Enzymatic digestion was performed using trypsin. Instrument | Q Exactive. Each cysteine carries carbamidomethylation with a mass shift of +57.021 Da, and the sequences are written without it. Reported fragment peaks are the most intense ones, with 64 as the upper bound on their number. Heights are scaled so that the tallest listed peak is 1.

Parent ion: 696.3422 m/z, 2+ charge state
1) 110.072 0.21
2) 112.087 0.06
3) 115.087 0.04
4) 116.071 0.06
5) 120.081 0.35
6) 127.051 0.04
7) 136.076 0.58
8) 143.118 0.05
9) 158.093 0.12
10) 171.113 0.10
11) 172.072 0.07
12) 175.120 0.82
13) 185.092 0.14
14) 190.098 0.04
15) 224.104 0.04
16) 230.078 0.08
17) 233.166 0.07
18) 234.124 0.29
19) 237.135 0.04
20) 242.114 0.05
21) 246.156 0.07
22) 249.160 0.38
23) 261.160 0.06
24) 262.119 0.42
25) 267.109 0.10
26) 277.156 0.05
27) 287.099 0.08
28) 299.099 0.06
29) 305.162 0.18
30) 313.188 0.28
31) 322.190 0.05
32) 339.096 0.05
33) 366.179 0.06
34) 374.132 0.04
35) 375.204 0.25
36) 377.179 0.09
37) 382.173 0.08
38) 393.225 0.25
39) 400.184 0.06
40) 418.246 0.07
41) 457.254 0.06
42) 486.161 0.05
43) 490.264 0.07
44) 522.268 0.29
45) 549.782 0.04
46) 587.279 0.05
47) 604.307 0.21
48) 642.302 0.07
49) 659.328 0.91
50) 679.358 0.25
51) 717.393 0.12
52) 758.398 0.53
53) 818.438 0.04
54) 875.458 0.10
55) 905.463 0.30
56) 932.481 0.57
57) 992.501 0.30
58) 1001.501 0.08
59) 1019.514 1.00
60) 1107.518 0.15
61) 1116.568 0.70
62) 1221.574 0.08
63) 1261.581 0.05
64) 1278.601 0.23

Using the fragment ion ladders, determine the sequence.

The precursor appears at m/z 696.3422 with charge 2+; its neutral mass is 1390.670 Da.

y ladder, starting at 19.018 for water plus a proton, read from the C-terminus:
y1 175.120: +156.102 = R
y2 246.156: +71.036 = A
y3 393.225: +147.069 = F
y4 522.268: +129.043 = E
y5 659.328: +137.060 = H
y6 758.398: +99.070 = V
y7 905.463: +147.065 = F
y8 992.501: +87.038 = S
y9 1107.518: +115.017 = D
y10 1221.574: +114.056 = N
y11 1278.601: +57.027 = G
Going from the last y ion to the whole peptide (MH+): 113.08 = L/I

The b series is read from the N-terminus and starts from a proton (1.007):
b2 171.113: +170.106 = tentatively A + V, or G + L/I, order unknown
b4 400.184: +229.071 = tentatively D + N, order unknown

matched_peptide = IGNDSFVHEFAR; calculated_mass = 1390.663 Da. The steps do not tell L from I, so the letters chosen there are not shown by the ladders.

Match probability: 99%
Peak identities: 110.072 is imm H, 112.087 is imm R-NH3, 120.081 is imm F, 143.118 is a2, 158.093 is y1-NH3, 171.113 is b2, 172.072 is internal-GN, 175.120 is y1, 230.078 is internal-ND, 237.135 is internal-VH, 246.156 is y2, 267.109 is internal-HE, 287.099 is internal-GND, 366.179 is internal-VHE, 374.132 is internal-GNDS, 382.173 is b4-H2O, 393.225 is y3, 400.184 is b4, 522.268 is y4, 642.302 is y5-NH3, 659.328 is y5, 758.398 is y6, 905.463 is y7, 992.501 is y8, 1107.518 is y9, 1221.574 is y10, 1261.581 is y11-NH3, 1278.601 is y11
Probably mixed in: YLPSGGTINISDR/2 at m/z 696.87, with 277.156 is b2, 377.179 is y3, 490.264 is y4, 604.307 is y5, 717.393 is y6, 818.438 is y7, 875.458 is y8, 932.481 is y9, 1019.514 is y10, 1116.568 is y11